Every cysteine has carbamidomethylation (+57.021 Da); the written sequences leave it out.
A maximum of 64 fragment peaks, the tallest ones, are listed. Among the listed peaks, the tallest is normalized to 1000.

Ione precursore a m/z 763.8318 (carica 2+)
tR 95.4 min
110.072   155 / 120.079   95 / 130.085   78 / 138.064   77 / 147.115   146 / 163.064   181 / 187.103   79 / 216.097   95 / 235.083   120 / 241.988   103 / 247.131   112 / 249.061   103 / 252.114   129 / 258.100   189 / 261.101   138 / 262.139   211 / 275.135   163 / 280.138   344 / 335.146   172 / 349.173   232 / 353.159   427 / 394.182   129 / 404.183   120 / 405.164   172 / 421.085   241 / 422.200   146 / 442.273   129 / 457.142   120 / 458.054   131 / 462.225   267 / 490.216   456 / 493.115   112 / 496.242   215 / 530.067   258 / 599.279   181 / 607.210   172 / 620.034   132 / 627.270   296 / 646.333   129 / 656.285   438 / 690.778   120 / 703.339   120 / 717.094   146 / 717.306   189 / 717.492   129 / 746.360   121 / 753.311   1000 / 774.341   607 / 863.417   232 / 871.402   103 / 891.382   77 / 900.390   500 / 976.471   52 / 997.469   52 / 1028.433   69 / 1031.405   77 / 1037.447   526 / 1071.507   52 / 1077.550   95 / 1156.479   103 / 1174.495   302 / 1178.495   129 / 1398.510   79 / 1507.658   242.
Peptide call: SQHHHFPCFSDK
Estimated confidence: confident
Modifications: only the fixed ones; Elemental formula: C67H91N21O19S; Monoisotopic mass: 1525.6521 Da; Backbone bonds with an ion: 10 of 11; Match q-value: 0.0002; Neutral mass: 1525.649 Da; Order not shown by the fragments: S1-Q2
Annotation:
- 753.311: y(6)+
- 774.341: b(6)+
- 1037.447: y(8)+
- 900.390: y(7)+
- 490.216: b(4)+
- 656.285: y(10)++
- 353.159: b(3)+
- 1174.495: y(9)+
- 627.270: b(5)+
- 349.173: y(3)+
- 496.242: y(4)+
- 262.139: y(2)+
- 599.279: a(5)+
- 335.146: b(3)-H2O+
- 110.072: imm H
- 147.115: y(1)+
- 1178.495: b(9)+
- 690.778: b(11)++
- 871.402: b(7)+
- 1156.479: y(9)-H2O+
- 120.079: imm F
- 216.097: b(2)+
- 130.085: y(1)-NH3+

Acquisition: Embryos from imbibed half-grains were extracted in 8 M urea, digested with Lys-C and trypsin, and SDB-XC desalted. Phosphopeptides were enriched by HAMMOC titania tips and analysed by LC-MS/MS on a TripleTOF 5600. Conditions of this sample: organism: Hordeum vulgare; strain: Golden Promise; material: embryo; extract: phosphopeptide enrichment (HAMMOC, titania). Digestion protease: trypsin. The peptides were measured on TripleTOF 5600.